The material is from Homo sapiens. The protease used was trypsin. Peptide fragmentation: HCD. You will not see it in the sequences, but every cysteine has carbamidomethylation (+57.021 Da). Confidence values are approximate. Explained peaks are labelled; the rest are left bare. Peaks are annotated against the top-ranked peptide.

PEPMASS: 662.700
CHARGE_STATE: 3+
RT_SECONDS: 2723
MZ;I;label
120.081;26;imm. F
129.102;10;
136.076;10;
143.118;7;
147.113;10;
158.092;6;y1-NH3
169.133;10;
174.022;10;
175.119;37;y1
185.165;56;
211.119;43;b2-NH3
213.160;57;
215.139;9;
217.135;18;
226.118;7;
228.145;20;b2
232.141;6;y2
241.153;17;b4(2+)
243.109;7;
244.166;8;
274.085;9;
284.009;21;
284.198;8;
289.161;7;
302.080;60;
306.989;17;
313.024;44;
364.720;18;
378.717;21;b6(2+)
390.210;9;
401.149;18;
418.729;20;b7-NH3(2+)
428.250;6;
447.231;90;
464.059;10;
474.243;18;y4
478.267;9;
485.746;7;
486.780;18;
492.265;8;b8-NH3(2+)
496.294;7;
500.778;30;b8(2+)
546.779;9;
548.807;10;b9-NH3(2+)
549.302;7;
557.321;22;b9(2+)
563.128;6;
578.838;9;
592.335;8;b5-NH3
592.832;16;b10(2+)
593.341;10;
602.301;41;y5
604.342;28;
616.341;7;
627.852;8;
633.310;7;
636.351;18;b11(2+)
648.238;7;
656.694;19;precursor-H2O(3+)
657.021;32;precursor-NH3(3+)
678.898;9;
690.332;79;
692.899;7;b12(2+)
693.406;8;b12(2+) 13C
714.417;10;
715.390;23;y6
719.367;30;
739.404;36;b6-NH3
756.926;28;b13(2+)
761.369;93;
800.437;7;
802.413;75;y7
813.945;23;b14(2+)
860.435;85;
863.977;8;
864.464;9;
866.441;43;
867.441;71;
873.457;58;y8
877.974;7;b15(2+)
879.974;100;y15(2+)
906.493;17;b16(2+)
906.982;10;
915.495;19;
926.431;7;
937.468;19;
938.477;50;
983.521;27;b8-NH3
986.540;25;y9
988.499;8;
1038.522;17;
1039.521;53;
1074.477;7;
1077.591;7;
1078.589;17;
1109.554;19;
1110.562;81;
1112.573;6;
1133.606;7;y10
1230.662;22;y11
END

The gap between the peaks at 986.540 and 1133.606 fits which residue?
gap=147.066; residue=phenylalanine (F); residue mass=147.068

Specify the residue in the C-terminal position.
Arginine, i.e. R.

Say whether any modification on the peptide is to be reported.
None.

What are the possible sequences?
ARPRQFPFLASIQNQGR
Assignment confidence: 0.99
Alternatives: n/a